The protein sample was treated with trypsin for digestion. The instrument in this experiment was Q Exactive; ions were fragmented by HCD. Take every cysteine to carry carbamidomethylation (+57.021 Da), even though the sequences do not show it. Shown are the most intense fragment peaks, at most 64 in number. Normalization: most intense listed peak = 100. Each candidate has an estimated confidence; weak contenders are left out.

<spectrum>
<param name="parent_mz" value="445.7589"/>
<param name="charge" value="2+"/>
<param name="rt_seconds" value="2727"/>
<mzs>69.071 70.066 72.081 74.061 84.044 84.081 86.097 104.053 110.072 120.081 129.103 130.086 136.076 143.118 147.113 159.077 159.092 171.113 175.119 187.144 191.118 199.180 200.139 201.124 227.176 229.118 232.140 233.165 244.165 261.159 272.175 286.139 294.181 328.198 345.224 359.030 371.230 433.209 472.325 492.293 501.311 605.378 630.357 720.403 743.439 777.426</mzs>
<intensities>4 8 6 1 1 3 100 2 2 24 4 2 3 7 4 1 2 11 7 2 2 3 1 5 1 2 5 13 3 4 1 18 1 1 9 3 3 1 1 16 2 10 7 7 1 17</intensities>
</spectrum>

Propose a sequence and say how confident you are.
* IGDLFLGR (confidence 99%)

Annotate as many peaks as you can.
y(1) = 175.119, y(2) = 232.140, y(3) = 345.224, y(4) = 492.293, y(5) = 605.378, y(6) = 720.403, y(7) = 777.426, b(2) = 171.113, b(3) = 286.139, y(3)-NH3 = 328.198, a(2) = 143.118, int DL-CO = 201.124, int DL = 229.118, int LF-CO = 233.165, int LF = 261.159, int GDLF = 433.209, Imm-L/I = 86.097, Imm-F = 120.081